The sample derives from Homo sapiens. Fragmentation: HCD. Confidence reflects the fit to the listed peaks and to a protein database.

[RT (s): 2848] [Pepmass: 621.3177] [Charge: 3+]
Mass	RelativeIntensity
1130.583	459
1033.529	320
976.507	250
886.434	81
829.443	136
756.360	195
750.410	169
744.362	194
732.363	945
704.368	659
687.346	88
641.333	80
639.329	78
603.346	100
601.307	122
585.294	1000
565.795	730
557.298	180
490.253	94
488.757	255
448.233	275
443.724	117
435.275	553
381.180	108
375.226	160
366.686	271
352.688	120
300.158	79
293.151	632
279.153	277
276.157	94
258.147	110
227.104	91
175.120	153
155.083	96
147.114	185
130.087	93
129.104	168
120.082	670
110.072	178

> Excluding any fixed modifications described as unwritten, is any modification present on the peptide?
No, none to report.

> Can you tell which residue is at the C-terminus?
Lysine (K).

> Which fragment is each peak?
y1 +K at 147.114; y2 +E at 276.157; y3 +V at 375.226; y4 +D at 490.253; y5 +L at 603.346; y6 +F at 750.410; y8 +PE at 976.507; y8²⁺ at 488.757; y9 +G at 1033.529; y10 +P at 1130.583; y10²⁺ at 565.795; y11²⁺ +F at 639.329; b4 at 448.233; b5 +H at 585.294; b5²⁺ at 293.151; b6 +F at 732.363; b6²⁺ at 366.686; b8 +PG at 886.434; b8²⁺ at 443.724; b13²⁺ at 744.362; y1-H2O at 129.104; y1-NH3 at 130.087; y2-H2O at 258.147; a5 at 557.298; a6 at 704.368; internal PG at 155.083; internal PE at 227.104; internal PGPE at 381.180; internal PGPEFL at 641.333; immonium H at 110.072; immonium F at 120.082

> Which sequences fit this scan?
RSFGHFPGPEFLDVEK
Confidence: very high

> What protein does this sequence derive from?
Rho GTPase-activating protein 12 (ARHGAP12, Q8IWW6), residues 175 to 190.

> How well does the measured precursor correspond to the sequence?
With a calculated m/z of 621.3126, the error comes to +8.3 ppm.